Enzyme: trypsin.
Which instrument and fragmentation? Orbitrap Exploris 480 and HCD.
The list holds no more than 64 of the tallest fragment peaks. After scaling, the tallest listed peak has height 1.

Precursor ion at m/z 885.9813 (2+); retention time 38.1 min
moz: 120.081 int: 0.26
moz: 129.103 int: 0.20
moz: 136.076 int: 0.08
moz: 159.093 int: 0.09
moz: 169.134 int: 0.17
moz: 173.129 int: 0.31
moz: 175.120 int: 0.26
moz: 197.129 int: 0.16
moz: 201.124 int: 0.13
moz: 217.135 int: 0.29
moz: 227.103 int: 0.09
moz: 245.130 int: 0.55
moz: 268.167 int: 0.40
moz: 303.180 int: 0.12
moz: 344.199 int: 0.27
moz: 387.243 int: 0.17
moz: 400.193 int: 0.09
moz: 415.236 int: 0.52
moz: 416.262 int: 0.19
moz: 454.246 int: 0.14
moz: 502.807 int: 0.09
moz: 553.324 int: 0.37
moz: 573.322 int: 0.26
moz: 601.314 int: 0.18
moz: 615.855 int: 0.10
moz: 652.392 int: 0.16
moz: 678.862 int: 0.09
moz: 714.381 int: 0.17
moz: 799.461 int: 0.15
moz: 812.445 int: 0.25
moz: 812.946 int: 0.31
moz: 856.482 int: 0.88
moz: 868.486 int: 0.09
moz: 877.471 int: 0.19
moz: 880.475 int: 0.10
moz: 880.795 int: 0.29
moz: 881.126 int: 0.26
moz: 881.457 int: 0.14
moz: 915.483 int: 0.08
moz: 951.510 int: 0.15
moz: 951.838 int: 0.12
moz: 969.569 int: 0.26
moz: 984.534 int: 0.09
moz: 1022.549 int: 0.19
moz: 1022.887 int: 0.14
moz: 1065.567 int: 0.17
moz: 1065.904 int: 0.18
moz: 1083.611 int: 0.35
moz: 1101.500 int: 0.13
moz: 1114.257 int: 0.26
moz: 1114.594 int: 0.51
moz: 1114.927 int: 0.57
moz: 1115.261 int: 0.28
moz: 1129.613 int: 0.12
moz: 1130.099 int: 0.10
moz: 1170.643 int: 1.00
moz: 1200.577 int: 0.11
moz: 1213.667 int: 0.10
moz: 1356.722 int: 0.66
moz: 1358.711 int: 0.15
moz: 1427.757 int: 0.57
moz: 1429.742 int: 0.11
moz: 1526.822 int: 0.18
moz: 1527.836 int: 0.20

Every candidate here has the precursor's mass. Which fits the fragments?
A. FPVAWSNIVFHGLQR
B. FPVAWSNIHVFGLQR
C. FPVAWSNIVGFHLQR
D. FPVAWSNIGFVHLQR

D = FPVAWSNIGFVHLQR. b and y ion matches: 18 for A, 18 for B, 19 for C and 21 for D.

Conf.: high
Explained peaks:
- 120.081: imm F
- 159.093: imm W
- 169.134: internal PV-CO
- 175.120: y1+
- 197.129: internal PV
- 217.135: a2+
- 245.130: b2+
- 268.167: internal PVA
- 303.180: y2+
- 344.199: b3+
- 387.243: a4+
- 415.236: b4+
- 416.262: y3+
- 454.246: internal PVAW
- 553.324: y4+
- 573.322: a5+
- 601.314: b5+
- 652.392: y5+
- 678.862: y11++
- 714.381: y12++
- 799.461: y6+
- 812.445: y14++
- 812.946: y14++ 13C
- 856.482: y7+
- 877.471: precursor-NH3++
- 915.483: b8+
- 969.569: y8+
- 1083.611: y9+
- 1170.643: y10+
- 1356.722: y11+
- 1427.757: y12+
- 1526.822: y13+
- 1527.836: y13+ 13C